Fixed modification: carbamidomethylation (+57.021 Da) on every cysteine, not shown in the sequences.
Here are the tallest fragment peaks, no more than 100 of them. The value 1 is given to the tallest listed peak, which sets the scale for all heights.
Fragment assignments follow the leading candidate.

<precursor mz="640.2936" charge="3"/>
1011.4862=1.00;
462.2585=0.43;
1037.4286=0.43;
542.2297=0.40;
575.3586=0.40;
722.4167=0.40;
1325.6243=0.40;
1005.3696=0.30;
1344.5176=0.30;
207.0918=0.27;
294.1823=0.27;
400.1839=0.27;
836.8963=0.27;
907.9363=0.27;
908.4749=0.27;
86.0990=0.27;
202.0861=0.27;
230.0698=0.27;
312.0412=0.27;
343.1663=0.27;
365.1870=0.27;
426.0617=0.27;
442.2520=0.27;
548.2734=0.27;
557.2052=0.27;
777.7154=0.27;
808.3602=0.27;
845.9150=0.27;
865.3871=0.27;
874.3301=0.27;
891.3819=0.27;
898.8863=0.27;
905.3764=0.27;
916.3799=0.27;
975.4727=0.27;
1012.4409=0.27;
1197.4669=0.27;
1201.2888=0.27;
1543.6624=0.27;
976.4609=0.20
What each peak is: y4 462.2585, y6 722.4167, y8 1011.4862, y10 1325.6243, b3 343.1663, b8 1037.4286, b9 1197.4669, b10 1344.5176, y13-17^2 836.8963, b7-17 891.3819, a2 202.0861, imm(L/I) 86.0990
Putative peptide: NDINHWQECFISDLK 0.98
Mods: only the fixed ones | Cleavages seen: 7 of 14 | Species: Escherichia coli | Neutral mass: 1917.859 Da

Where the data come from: The sample derives from Escherichia coli. Experimental condition: extract: phosphopeptide enrichment. Enzymatic digestion was performed using trypsin. Measured on TripleTOF 5600.